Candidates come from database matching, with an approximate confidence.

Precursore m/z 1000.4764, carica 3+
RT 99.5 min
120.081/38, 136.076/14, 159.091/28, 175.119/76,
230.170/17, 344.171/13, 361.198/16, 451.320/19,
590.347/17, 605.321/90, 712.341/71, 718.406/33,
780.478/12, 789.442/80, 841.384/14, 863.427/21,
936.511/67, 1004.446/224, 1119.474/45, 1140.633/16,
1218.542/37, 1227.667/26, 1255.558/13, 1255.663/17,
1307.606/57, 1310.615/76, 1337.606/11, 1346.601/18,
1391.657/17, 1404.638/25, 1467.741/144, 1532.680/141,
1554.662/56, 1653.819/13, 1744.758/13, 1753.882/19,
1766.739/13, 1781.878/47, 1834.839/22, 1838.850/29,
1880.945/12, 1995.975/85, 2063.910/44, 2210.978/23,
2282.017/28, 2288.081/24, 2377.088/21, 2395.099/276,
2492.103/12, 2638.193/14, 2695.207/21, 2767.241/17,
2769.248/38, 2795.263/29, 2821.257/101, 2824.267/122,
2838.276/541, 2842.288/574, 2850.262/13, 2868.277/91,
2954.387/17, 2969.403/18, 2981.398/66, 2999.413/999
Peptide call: (tmtpro)-GQDLAFPLSPDWQVDYESYTWR with a sodium ion in place of a proton (+21.982 Da); the site is not settled 0.90
Explained peaks: 175.12 y1, 361.20 y2, 712.34 y5, 841.38 y6, 1004.45 y7, 1119.47 y8, 1218.54 y9, 1346.60 y10, 1532.68 y11, 1766.74 y13, 2063.91 y16, 2210.98 y17, 2282.02 y18, 2395.10 y19, 1255.56 y20^2+, 2638.19 y21, 605.32 b3, 718.41 b4, 789.44 b5, 936.51 b6, 1467.74 b11, 1653.82 b12, 1781.88 b13, 1880.95 b14, 1995.98 b15, 2288.08 b17, 344.17 y2-NH3, 2377.09 y19-H2O, 2492.10 y20-H2O, 1753.88 a13, 2999.41 precursor, 120.08 imm. F, 136.08 imm. Y, 159.09 imm. W

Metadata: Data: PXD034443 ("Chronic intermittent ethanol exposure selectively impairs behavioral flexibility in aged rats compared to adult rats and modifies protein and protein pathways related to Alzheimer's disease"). Taxonomy: Rattus norvegicus. Experimental condition: material: hippocampus; time: aged (70 weeks old at start); tmt mix: ethanol gavage and water gavage rats; fraction: 24. Digestion of the proteins employed trypsin. These spectra were measured on Q Exactive HF.